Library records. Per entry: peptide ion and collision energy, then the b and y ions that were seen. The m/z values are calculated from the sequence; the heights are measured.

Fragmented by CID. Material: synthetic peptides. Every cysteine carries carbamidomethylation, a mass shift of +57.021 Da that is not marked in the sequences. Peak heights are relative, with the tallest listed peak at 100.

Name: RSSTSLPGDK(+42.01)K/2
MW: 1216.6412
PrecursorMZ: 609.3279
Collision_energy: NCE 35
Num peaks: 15
317.218 62 y2
393.709 2 b8++
432.245 4 y3
489.267 3 y4
519.252 10 b5
536.275 3 b10++
586.320 60 y5
632.336 58 b6
699.404 3 y6
729.389 2 b7
786.436 6 y7
901.437 100 b9
974.515 1 y9
1061.547 2 y10
1071.543 16 b10

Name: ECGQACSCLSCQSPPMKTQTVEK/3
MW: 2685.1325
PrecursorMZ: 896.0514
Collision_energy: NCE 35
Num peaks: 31
276.155 2 y2
290.081 3 b2
475.161 3 b4
476.271 4 y4
482.760 3 y8++
531.287 7 y9++
546.198 2 b5
579.813 40 y10++
604.330 2 y5
623.329 18 y11++
687.358 3 y12++
705.378 8 y6
706.228 9 b6
767.374 16 y13++
793.260 6 b7
810.890 59 y14++
833.473 7 y7
867.432 34 y15++
947.447 14 y16++
953.291 2 b8
964.513 3 y8
991.388 70 b17++
1061.566 4 y9
1066.375 2 b9
1070.978 99 y18++
1106.497 100 y19++
1158.619 6 y10
1170.526 5 y20++
1199.037 16 y21++
1245.651 2 y11
1528.528 2 b13

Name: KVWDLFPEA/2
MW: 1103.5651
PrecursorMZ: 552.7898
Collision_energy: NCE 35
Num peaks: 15
219.098 1 y2
228.171 2 b2
316.150 79 y3
414.250 6 b3
443.745 5 b7++
463.219 35 y4
508.266 22 b8++
529.277 4 b4
576.303 1 y5
642.361 32 b5
691.330 4 y6
789.429 100 b6
877.409 3 y7
886.482 3 b7
1015.525 4 b8

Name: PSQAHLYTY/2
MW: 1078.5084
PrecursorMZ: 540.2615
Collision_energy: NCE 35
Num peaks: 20
182.081 69 y1
185.092 4 b2
283.129 100 y2
313.151 4 b3
317.669 4 b6++
384.188 15 b4
399.201 21 b7++
446.192 29 y3
448.219 3 y7++
449.725 81 b8++
491.735 3 y8++
521.247 49 b5
559.276 8 y4
634.331 76 b6
696.335 16 y5
767.372 15 y6
797.394 97 b7
895.431 8 y7
898.442 47 b8
982.463 12 y8

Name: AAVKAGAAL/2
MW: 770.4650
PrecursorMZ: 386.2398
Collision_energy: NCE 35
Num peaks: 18
132.102 16 y1
143.081 24 b2
203.139 11 y2
242.150 10 b3
274.176 2 y3
315.203 25 y7++
320.692 11 b8++
331.198 2 y4
350.721 4 y8++
370.245 4 b4
402.235 7 y5
441.282 3 b5
498.303 5 b6
530.330 37 y6
569.341 16 b7
629.398 100 y7
640.378 68 b8
700.435 3 y8

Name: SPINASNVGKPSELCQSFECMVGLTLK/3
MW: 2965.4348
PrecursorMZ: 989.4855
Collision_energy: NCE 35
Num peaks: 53
361.245 14 y3
412.219 2 b4
474.329 5 y4
483.256 12 b5
531.350 29 y5
570.288 7 b6
599.304 7 y10++
630.419 14 y6
641.325 5 b13++
642.820 7 y11++
684.331 10 b7
697.867 10 b14++
761.459 12 y7
777.883 12 b15++
783.400 31 b8
786.865 12 y13++
840.421 7 b9
841.912 14 b16++
843.407 10 y14++
885.428 14 b17++
907.928 88 y15++
921.490 48 y8
951.444 17 y16++
958.962 33 b18++
968.516 50 b10
999.970 10 y17++
1023.483 24 b19++
1050.532 43 y9
1064.018 19 y18++
1065.569 12 b11
1092.529 100 y19++
1103.499 17 b20++
1142.063 19 y20++
1152.601 5 b12
1169.019 12 b21++
1197.601 38 y10
1199.084 45 y21++
1218.553 36 b22++
1242.600 69 y22++
1247.064 10 b23++
1278.119 26 y23++
1281.643 10 b13
1284.633 52 y11
1303.606 24 b24++
1335.140 62 y24++
1354.130 10 b25++
1391.682 10 y25++
1394.727 12 b14
1410.672 17 b26++
1412.691 19 y12
1554.758 7 b15
1572.722 12 y13
1685.806 2 y14

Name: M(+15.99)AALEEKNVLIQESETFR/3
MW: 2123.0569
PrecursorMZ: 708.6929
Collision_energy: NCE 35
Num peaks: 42
212.121 1 y3++
219.080 9 b2
290.117 10 b3
320.158 2 y5++
322.187 16 y2
403.201 12 b4
423.235 28 y3
448.709 16 y7++
452.216 8 b8++
501.750 51 b9++
505.251 39 y8++
532.244 11 b5
552.278 29 y4
558.292 89 b10++
561.793 6 y9++
611.327 6 y10++
614.834 91 b11++
639.310 81 y5
661.286 19 b6
668.349 5 y11++
678.863 83 b12++
732.396 6 y12++
743.385 94 b13++
768.352 78 y6
786.901 34 b14++
789.381 11 b7
796.918 34 y13++
851.422 13 b15++
861.439 39 y14++
896.411 100 y7
901.946 23 b16++
903.424 17 b8
917.981 20 y15++
953.499 17 y16++
975.480 20 b17++
989.018 10 y17++
1002.492 28 b9
1009.495 55 y8
1115.577 34 b10
1122.579 15 y9
1221.647 1 y10
1228.661 25 b11

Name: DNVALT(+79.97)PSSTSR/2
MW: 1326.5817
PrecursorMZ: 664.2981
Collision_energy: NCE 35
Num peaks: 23
230.077 25 b2
262.151 4 y2
317.661 1 y6++
329.146 35 b3
363.199 7 y3
400.183 26 b4
408.168 13 y7++
450.231 31 y4
464.710 6 y8++
500.229 16 y9++
513.267 58 b5
537.263 8 y5
549.763 31 y10++
606.785 47 y11++
634.315 100 y6
694.281 7 b6
791.333 3 b7
815.329 93 y7
878.366 8 b8
928.414 49 y8
999.451 62 y9
1066.445 7 b10
1098.519 3 y10

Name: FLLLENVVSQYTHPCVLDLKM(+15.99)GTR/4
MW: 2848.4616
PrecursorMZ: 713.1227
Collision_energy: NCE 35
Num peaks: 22
261.160 6 b2
361.205 2 y6++
374.244 5 b3
481.580 1 y12+++
487.328 2 b4
569.617 1 y14+++
612.303 2 y15+++
616.370 2 b5
641.313 11 y16+++
674.336 17 y17+++
745.373 11 y19+++
772.909 3 b13++
788.388 40 y20+++
826.082 47 y21+++
829.482 2 b7
853.921 2 y14++
863.777 100 y22+++
901.451 3 b15++
917.951 1 y15++
961.467 8 y16++
1011.001 7 y17++
1065.040 1 b18++

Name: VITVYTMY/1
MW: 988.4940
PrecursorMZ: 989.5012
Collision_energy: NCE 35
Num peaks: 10
313.122 2 y2
314.207 4 b3
413.276 8 b4
414.169 4 y3
576.339 23 b5
577.233 19 y4
676.301 10 y5
677.387 100 b6
777.349 10 y6
808.427 79 b7